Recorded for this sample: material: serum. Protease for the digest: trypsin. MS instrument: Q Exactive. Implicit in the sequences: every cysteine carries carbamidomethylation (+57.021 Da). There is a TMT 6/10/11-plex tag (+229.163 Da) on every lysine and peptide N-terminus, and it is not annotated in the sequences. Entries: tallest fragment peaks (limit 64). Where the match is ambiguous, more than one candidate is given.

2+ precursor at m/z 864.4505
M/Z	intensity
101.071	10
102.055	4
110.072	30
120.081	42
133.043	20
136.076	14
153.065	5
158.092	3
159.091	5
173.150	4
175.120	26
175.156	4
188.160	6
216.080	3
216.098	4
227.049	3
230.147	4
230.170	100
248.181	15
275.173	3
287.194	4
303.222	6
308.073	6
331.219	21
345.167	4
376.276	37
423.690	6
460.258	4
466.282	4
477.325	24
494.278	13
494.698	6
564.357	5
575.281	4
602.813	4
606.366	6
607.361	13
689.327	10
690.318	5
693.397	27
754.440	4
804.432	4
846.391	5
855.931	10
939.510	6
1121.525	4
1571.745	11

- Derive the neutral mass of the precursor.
  1726.886 Da, which is the difference m/z − 1.00728 multiplied by 2.

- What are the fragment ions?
  175.120 [y1]; 846.391 [y6]; 1121.525 [y8]; 331.219 [b1]; 494.278 [b2]; 607.361 [b3]; 754.440 [b4]; 939.510 [b6]; 602.813 [b8^2]; 158.092 [y1-NH3]; 303.222 [a1]; 466.282 [a2]; 855.931 [prec-NH3^2]; 101.071 [Q immonium]; 110.072 [H immonium]; 120.081 [F immonium]; 136.076 [Y immonium]; 159.091 [W immonium]; 230.170 [cleaved tag]

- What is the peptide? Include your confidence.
  TYLFQGHQYWR (confidence 99%)

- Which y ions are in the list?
  y1, y6 and y8.

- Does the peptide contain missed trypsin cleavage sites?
  No missed cleavages.

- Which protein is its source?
  SMB domain-containing protein (VTN, A0ABI8A335), residues 210 to 220.

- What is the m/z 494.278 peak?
  m/z 494.278 corresponds to b2, i.e. the first 2 residues (TY), charge 1+.